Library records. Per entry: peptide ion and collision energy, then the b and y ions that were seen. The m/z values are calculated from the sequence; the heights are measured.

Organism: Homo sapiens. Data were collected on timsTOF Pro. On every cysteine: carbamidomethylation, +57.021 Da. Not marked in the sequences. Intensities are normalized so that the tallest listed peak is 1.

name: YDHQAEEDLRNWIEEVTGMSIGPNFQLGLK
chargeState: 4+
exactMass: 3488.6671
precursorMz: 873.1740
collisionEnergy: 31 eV
mz: [317.218, 416.156, 430.302, 458.766, 487.277, 543.819, 558.361, 587.335, 652.855, 705.429, 731.890, 779.339, 819.472, 835.882, 900.403, 916.525, 964.924, 973.547, 988.364, 1014.458, 1064.982, 1086.631, 1093.493, 1159.013, 1173.663, 1202.529, 1259.071, 1287.582]
intensity: [0.495, 0.393, 0.549, 0.831, 0.329, 0.407, 0.292, 0.031, 0.376, 0.369, 0.292, 0.224, 0.169, 0.353, 0.288, 1.000, 0.468, 0.312, 0.190, 0.505, 0.169, 0.169, 0.508, 0.488, 0.037, 0.037, 0.166, 0.237]
label: ["y3", "b3", "y4", "y8^2+", "y9^2+", "y10^2+", "y5", "y11^2+", "y12^2+", "y6", "y14^2+", "b12^2+", "y7", "b13^2+", "b14^2+", "y8", "b15^2+", "y9", "b8", "b16^2+", "b17^2+", "y10", "b18^2+", "b19^2+", "y11", "b20^2+", "b21^2+", "b22^2+"]

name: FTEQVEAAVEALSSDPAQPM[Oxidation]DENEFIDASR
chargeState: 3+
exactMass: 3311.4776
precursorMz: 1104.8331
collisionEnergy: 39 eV
mz: [448.215, 506.225, 561.299, 605.293, 671.783, 708.367, 720.309, 734.336, 784.338, 805.373, 837.410, 868.383, 876.410, 925.897, 951.453, 969.413, 975.478, 1012.929, 1069.471, 1104.521, 1104.989, 1175.558, 1219.045, 1288.642, 1439.611, 1532.688, 1577.733]
intensity: [0.317, 0.249, 0.283, 0.556, 0.380, 0.917, 0.449, 0.293, 0.522, 0.273, 0.317, 0.800, 0.088, 0.342, 0.419, 0.249, 0.215, 0.327, 0.493, 1.000, 0.283, 0.395, 0.249, 0.293, 0.293, 0.429, 0.219]
label: ["y4", "b4", "y5", "b5", "y11^2+", "y6", "y12^2+", "b6", "y13^2+", "b7", "y7", "y15^2+", "b8", "y16^2+", "y8", "y17^2+", "b9", "y18^2+", "y19^2+", "b10", "y20^2+", "b11", "y22^2+", "b12", "y12", "y28^2+", "b15"]

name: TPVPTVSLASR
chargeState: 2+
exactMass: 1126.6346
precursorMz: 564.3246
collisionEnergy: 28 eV
mz: [333.188, 446.272, 533.304, 595.345, 682.377, 795.461, 953.530]
intensity: [1.000, 0.389, 0.277, 0.513, 0.081, 0.473, 0.245]
label: ["y3", "y4", "y5", "b6", "b7", "b8", "b10"]

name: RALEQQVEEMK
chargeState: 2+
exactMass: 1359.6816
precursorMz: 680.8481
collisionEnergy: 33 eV
mz: [278.153, 341.230, 407.196, 470.272, 536.238, 598.331, 635.307, 726.389, 763.365, 825.458, 891.424, 954.500, 1020.467, 1083.543, 1214.583]
intensity: [0.645, 0.458, 0.529, 0.276, 0.507, 0.489, 0.507, 0.800, 0.267, 1.000, 0.373, 0.818, 0.151, 0.462, 0.409]
label: ["y2", "b3", "y3", "b4", "y4", "b5", "y5", "b6", "y6", "b7", "y7", "b8", "y8", "b9", "b10"]